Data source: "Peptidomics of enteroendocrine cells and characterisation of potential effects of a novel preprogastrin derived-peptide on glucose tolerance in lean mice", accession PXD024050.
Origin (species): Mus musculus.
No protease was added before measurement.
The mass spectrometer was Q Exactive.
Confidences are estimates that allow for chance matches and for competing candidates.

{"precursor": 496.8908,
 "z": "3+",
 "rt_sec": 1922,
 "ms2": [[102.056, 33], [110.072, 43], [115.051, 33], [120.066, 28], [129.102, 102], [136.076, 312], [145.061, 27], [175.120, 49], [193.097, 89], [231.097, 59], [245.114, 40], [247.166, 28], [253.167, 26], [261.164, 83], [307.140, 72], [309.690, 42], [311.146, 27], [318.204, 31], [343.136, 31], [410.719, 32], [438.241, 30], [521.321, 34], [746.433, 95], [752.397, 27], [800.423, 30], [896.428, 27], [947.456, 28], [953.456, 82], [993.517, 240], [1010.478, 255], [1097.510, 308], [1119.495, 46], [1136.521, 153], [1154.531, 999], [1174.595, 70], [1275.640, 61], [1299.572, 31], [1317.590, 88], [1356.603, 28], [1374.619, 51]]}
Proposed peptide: GGGYGSGGGSGGYGSRR 99%
Mods: none
Chemical formula: C59H89N23O23
Error: +0.3 ppm
Share of listed intensity explained: 63%
Cleavages seen: 8 of 16
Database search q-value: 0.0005
Observed mass: 1487.651 Da
Annotated peaks: 115.051: b2; 136.076: imm(Y); 145.061: internal GS; 175.120: y1; 896.428: y9; 953.456: y10; 1010.478: y11; 1097.510: y12; 1136.521: y13-18; 1154.531: y13; 1299.572: y14-18; 1317.590: y14; 1356.603: y15-18; 1374.619: y15